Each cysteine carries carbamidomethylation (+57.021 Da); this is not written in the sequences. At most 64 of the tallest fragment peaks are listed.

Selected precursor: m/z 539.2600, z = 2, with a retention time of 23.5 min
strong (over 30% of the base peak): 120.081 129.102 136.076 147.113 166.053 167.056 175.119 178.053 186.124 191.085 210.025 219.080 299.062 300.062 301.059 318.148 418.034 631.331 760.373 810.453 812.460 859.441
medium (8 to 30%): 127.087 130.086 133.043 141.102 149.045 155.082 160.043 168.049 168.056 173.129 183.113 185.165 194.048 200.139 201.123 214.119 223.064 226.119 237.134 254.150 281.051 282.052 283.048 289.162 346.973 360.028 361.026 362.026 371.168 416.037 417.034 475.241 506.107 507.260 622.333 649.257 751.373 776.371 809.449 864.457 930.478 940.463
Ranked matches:
1) M(ox)AVEGVWNR (prob. 99%)
Modifications: oxidation on M1 | Chemical formula: C46H72N14O14S | Calculated mass: 1076.5073 Da | Matched intensity: 23% | Cleavages seen: 7 of 8 | From protein: NACHT, LRR and PYD domains-containing protein 5 (NLRP5, P59047) | Protein's organism: Homo sapiens
Marked peaks: 175.119 [y1], 289.162 [y2], 475.241 [y3], 631.331 [y5], 760.373 [y6], 859.441 [y7], 930.478 [y8], 219.080 [b2], 318.148 [b3], 155.082 [b2-CH4SO], 254.150 [b3-CH4SO], 191.085 [a2], 507.260 [parent-CH4SO++]

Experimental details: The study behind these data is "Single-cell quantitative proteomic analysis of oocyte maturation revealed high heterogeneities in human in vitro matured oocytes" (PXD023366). The sample was sourced from Homo sapiens. Experimental condition: material: oocyte (single cell); time: metaphase II; treatment: in vivo maturation. enzyme=trypsin. Tandem mass spectra were obtained on Q Exactive HF by means of HCD fragmentation.